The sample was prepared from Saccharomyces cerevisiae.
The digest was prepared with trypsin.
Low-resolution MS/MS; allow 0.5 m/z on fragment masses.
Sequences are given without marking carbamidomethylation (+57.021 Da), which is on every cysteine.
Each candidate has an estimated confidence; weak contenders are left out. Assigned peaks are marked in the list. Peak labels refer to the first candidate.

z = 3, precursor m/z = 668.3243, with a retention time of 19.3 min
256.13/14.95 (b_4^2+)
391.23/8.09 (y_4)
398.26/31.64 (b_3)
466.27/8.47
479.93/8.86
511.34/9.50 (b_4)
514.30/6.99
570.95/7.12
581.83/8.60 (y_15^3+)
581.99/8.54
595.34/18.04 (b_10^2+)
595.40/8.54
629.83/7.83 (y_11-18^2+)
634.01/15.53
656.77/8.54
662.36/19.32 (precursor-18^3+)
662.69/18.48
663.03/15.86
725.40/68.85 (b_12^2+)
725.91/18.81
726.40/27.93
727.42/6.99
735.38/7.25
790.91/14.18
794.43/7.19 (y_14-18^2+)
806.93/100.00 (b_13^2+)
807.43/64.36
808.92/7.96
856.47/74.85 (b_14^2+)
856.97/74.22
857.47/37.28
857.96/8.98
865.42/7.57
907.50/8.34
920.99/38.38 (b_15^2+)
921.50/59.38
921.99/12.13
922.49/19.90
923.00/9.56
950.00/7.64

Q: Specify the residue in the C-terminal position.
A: Residue: serine (S).

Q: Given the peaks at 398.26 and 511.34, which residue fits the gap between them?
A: The residue mass of leucine or isoleucine (L/I) is 113.08, which matches the gap of 113.08.

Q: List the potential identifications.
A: FLHITDIHPDPYYVEGS
P(correct): 99%

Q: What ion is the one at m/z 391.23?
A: m/z 391.23 = y_4; the last 4 residues (VEGS), charge 1+.

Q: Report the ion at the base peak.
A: It is b_13^2+ at m/z 806.93: the first 13 residues (FLHITDIHPDPYY), charge 2+.